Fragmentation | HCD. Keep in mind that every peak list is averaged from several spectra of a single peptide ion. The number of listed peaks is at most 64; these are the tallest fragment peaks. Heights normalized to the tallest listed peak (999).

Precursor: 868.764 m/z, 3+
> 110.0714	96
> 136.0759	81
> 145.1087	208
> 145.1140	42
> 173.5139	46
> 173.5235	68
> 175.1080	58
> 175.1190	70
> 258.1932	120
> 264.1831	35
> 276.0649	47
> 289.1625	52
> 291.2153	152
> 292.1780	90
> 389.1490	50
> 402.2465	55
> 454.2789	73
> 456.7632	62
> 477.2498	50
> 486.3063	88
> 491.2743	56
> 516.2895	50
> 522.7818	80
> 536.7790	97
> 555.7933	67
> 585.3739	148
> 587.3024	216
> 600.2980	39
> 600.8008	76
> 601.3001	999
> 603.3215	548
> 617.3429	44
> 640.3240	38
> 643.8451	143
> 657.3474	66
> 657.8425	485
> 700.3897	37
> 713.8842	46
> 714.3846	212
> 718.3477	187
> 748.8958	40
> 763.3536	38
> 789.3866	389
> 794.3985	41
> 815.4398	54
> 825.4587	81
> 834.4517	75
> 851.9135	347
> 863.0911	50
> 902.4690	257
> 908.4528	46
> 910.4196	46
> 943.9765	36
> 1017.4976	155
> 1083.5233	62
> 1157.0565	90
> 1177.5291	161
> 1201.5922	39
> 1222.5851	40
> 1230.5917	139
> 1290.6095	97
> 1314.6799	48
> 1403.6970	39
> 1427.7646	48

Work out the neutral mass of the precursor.
In daltons, 2603.270, from (m/z − 1.00728) × 3.

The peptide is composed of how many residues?
Residue count: 20.

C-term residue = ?
Arginine [R].

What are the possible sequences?
(itraq4)-FFSNK(itraq4)C(cam)EILC(cam)DIADSNLGGR, probability 99%

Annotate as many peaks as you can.
y(1) 175.12
y(3) 289.16
y(4) 402.25
y(5) 516.29
y(6) 603.32
y(7) 718.35
y(8) 789.39
y(9) 902.47
y(10) 1017.50
y(11) 1177.53
y(12) 1290.61
y(13) 1403.70
y(18)^2 1083.52
y(19)^2 1157.06
b(1) 292.18
b(4) 640.32
b(5)^2 456.76
b(6)^2 536.78
b(7) 1201.59
b(7)^2 601.30
b(8) 1314.68
b(8)^2 657.84
b(9) 1427.76
b(9)^2 714.38
b(10)^2 794.40
b(11)^2 851.91
b(12)^2 908.45
b(13)^2 943.98
a(1) 264.18
p-NH3^3 863.09
int. C(cam)D 276.06
int. LC(cam)D 389.15
whole tag 145.11

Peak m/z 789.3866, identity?
That's y(8) at m/z 789.3866, in other words the last 8 residues (ADSNLGGR), charge 1+.